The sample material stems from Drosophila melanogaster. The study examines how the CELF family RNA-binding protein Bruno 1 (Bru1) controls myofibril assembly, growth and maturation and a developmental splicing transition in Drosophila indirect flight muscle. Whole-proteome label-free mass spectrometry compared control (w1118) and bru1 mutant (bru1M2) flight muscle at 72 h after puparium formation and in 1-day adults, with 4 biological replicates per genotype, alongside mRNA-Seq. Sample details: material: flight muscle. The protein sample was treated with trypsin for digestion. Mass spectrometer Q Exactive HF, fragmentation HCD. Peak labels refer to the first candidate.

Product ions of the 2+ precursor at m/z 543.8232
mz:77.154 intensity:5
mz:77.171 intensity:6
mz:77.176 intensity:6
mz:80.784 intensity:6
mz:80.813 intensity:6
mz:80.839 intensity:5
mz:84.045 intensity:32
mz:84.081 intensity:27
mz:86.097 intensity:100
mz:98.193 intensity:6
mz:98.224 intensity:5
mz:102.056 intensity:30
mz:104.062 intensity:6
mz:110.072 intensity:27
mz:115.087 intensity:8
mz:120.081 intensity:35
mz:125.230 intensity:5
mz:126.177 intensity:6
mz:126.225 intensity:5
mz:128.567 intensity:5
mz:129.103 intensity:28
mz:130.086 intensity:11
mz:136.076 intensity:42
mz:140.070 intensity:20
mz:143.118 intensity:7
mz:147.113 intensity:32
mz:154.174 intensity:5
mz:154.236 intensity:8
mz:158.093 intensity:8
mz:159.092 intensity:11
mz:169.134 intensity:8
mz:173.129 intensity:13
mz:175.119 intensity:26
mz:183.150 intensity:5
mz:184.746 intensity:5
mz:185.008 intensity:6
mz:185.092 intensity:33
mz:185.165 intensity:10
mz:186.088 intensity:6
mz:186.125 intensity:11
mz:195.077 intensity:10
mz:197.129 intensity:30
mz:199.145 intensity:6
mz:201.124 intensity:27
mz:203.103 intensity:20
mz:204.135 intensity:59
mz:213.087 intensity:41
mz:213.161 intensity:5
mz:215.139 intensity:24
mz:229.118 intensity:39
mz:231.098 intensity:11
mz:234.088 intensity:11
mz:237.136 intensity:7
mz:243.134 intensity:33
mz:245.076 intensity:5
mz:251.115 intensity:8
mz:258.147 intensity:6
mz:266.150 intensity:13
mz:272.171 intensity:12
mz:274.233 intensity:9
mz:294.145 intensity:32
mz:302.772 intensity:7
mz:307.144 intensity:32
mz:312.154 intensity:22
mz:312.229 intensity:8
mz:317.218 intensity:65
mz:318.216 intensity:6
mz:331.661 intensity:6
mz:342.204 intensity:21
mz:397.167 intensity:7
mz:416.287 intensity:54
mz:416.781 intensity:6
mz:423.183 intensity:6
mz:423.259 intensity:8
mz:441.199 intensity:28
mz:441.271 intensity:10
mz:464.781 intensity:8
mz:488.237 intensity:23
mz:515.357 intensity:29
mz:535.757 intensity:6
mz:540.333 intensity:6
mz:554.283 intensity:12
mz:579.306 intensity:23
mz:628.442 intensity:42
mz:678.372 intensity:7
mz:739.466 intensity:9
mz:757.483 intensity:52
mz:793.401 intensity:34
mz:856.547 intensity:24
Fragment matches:
y1+ 147.113
y2+ 204.135
y3+ 317.218
y4+ 416.287
y5+ 515.357
y6+ 628.442
y7+ 757.483
y8+ 856.547
b2+ 231.098
y1-H2O+ 129.103
y1-NH3+ 130.086
y2-H2O+ 186.125
y7-H2O+ 739.466
b2-H2O+ 213.087
b3-H2O+ 312.154
b4-H2O+ 441.199
b5-H2O+ 554.283
a1+ 102.056
a2+ 203.103
internal TV-CO 173.129
internal LV-CO 185.165
internal VV 199.145
internal TV 201.124
internal LV 213.161
internal EL-CO 215.139
internal VE 229.118
internal EL 243.134
internal LVV 312.229
internal VEL 342.204
internal VELV 441.271
imm. E-H2O 84.045
imm. K-NH3 84.081
imm. L/I 86.097
Possible sequences: {"ETVELVVLGK": "secure"}
Formula: C49H87N11O16; Theoretical neutral mass: 1085.6332 Da; Matched intensity: 59%; Bond coverage: 8 of 9; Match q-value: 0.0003; Precursor neutral mass: 1085.632 Da; Residues whose order the peaks leave open: E1-T2